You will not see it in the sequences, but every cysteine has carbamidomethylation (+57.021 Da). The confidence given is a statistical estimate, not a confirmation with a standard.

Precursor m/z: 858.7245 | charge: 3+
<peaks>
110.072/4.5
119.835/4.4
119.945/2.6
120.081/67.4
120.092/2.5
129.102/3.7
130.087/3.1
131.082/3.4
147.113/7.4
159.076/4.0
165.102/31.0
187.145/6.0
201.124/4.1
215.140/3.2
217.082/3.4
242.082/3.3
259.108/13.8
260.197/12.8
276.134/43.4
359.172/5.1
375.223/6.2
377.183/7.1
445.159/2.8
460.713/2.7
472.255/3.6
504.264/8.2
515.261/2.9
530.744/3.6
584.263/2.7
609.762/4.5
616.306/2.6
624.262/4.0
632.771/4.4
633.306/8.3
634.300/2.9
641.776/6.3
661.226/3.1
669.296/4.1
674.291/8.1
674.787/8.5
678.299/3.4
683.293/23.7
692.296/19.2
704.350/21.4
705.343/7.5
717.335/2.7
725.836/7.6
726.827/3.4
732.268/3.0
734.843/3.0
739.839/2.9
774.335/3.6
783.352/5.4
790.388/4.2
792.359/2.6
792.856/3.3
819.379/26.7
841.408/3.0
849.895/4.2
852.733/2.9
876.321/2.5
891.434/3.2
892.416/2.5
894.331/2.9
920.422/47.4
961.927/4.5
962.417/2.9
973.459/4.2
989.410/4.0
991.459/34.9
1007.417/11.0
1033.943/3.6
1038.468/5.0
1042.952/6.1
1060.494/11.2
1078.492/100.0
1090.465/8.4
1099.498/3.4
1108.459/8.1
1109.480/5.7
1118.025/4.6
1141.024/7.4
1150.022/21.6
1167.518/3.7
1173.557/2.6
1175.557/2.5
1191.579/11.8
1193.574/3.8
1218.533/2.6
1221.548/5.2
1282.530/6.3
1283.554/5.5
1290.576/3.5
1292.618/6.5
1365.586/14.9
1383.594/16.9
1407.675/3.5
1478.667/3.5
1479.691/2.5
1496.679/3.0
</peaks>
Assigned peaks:
147.113,y1 +K
260.197,y2 +L
375.223,y3 +D
504.264,y4 +E
633.306,y5 +E
704.350,y6 +A
819.379,y7 +D
920.422,y8 +T
460.713,y8^2
991.459,y9 +A
1078.492,y10 +S
1191.579,y11 +I
1292.618,y12 +T
1042.952,y18^2
1099.498,y19^2 +I
1150.022,y20^2 +T
276.134,b2 +FQ
377.183,b3 +T
790.388,b6 +IYH
891.434,b7 +T
1038.468,b8 +M(ox)
1167.518,b9 +E
584.263,b9^2
1282.530,b10 +D
641.776,b10^2
1383.594,b11 +T
692.296,b11^2
1496.679,b12 +I
792.359,b13^2 +S
129.102,y1-18
130.087,y1-17
973.459,y9-18
1060.494,y10-18
530.744,y10-18^2
1173.557,y11-18
1033.943,y18-18^2
1118.025,y20-64^2
1141.024,y20-18^2
259.108,b2-17
359.172,b3-18
472.255,b4-18
632.771,b10-18^2
1365.586,b11-18
683.293,b11-18^2
1478.667,b12-18
739.839,b12-18^2
783.352,b13-18^2
962.417,b17-18^2
852.733,precursor-18^3
131.082,internal SA-28
159.076,internal SA
187.145,internal TI-28
201.124,internal IS
215.140,internal TI
217.082,internal DT
445.159,internal DAEE
515.261,internal TIYH
110.072,imm(H)
120.081,imm(F)
792.856,b13^2 isotope
Ranked matches:
1) FQTIYHTM(ox)EDTISATDAEEDLK [0.99]
Modifications: oxidation on M8
Monoisotopic mass: 2573.1479 Da
Error: +1.5 ppm
Backbone bonds with an ion: 19 of 21
Order not fixed by the main ion series: F1-Q2, Y5-H6

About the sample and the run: The specimen is from Scophthalmus maximus. Recorded for this sample: material: liver lipid droplets; time: 48 hours post-injection; treatment: PBS injection (control). enzyme=trypsin. Fragmentation by HCD; spectra measured on Q Exactive HF.